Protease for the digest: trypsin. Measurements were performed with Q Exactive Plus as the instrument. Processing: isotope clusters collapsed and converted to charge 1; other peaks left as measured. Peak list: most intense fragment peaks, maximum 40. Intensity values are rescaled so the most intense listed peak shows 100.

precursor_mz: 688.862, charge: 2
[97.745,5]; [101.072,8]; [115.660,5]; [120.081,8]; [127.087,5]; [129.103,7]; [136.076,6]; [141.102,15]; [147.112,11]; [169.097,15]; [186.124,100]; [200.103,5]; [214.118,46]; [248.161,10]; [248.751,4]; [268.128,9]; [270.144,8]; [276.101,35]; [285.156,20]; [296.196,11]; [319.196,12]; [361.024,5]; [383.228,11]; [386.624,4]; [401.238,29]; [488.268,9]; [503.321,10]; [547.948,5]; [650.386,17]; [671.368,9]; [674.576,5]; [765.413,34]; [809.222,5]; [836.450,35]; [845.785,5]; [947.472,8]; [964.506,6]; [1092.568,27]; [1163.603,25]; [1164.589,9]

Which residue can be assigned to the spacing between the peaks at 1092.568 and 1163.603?
A difference of 71.035 is observed; it matches alanine (A), residue mass 71.037.

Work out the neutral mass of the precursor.
It is 1375.709 Da, since (m/z − 1.00728) × 2 gives that value.

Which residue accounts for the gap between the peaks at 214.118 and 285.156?
It works out to 71.038, which fits alanine (A) (residue mass 71.037).

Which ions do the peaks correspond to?
147.112 y1+ +K, 248.161 y2+ +T, 319.196 y3+ +A, 503.321 y5+ +AL, 650.386 y6+ +F, 765.413 y7+ +N[Deamidated], 836.450 y8+ +A, 964.506 y9+ +Q, 1092.568 y11+ +GA, 1163.603 y12+ +A, 214.118 b2+ +NV, 285.156 b3+ +A, 129.103 y1-H2O+, 268.128 b3-NH3+, 186.124 a2+, 200.103 internal AQ, 101.072 Q immonium, 120.081 F immonium

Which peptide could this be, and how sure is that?
NVAGAQAN[Deamidated]FALATK
Estimated confidence: 0.99

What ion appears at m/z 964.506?
The signal at m/z 964.506 corresponds to y9+, namely the last 9 residues (QANFALATK), charge 1+.

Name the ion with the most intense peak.
The m/z 186.124 peak is a2+, meaning the first 2 residues (NV), charge 1+, minus CO.